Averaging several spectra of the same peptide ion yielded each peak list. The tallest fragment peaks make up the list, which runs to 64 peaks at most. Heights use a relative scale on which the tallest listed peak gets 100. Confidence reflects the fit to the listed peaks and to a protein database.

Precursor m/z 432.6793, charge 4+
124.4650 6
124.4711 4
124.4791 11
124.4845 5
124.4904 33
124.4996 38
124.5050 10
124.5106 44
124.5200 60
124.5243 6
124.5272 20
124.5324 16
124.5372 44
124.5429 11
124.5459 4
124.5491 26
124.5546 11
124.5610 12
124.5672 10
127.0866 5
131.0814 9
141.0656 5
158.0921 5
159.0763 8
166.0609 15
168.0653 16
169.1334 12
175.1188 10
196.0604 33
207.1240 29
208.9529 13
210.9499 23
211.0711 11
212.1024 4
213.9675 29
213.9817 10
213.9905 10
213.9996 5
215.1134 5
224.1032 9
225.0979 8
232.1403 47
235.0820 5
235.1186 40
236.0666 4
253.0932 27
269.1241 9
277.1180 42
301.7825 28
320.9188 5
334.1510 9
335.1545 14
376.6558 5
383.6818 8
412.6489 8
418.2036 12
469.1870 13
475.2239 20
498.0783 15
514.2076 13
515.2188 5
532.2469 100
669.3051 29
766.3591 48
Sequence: TAM[+15.9949]NPVDH[+79.9663]PHGGGEGR 90%
Elemental formula: C66H103N24O27PS
Theoretical neutral mass: 1726.6883 Da
Explained intensity: 26%
Bond coverage: 7 of 15
Protein match: Large ribosomal subunit protein uL2 (rplB, P60422)
Fragment assignments:
158.0921  y1-NH3
175.1188  y1
215.1134  y2-NH3
232.1403  y2
335.1545  y7 2+
383.6818  y8 2+
418.2036  y4
475.2239  y5
515.2188  y6-NH3
532.2469  y6
669.3051  y7
766.3591  y8

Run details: Organism: Escherichia coli. Note that fragmentation was by HCD.